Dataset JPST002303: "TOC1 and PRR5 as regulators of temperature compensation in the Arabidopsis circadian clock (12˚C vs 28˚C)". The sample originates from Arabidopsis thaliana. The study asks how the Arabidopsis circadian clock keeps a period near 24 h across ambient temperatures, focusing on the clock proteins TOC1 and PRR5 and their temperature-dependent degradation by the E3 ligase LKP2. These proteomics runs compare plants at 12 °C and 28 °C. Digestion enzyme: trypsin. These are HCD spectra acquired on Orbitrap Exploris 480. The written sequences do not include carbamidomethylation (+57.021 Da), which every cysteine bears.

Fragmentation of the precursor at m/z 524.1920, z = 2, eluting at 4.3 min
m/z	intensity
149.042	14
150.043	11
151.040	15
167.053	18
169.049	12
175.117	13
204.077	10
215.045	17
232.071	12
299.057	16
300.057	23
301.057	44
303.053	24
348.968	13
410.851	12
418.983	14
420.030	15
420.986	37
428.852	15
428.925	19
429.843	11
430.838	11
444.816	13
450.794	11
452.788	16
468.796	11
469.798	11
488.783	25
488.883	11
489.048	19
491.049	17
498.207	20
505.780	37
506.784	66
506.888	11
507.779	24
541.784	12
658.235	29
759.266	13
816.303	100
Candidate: ACGTCCYR
Confidence in the match: confident
PTMs: only the fixed ones
Elemental formula: C39H62N14O14S3
Calculated mass: 1046.3732 Da
Share of listed intensity explained: 22%
Bonds covered: 4 of 7
Order not fixed by the main ion series: A1-C2, G3-T4, C6-Y7
Peak assignments: 175.117 [y1]; 204.077 [a2]; 232.071 [b2]; 498.207 [y3]; 658.235 [y4]; 816.303 [y6]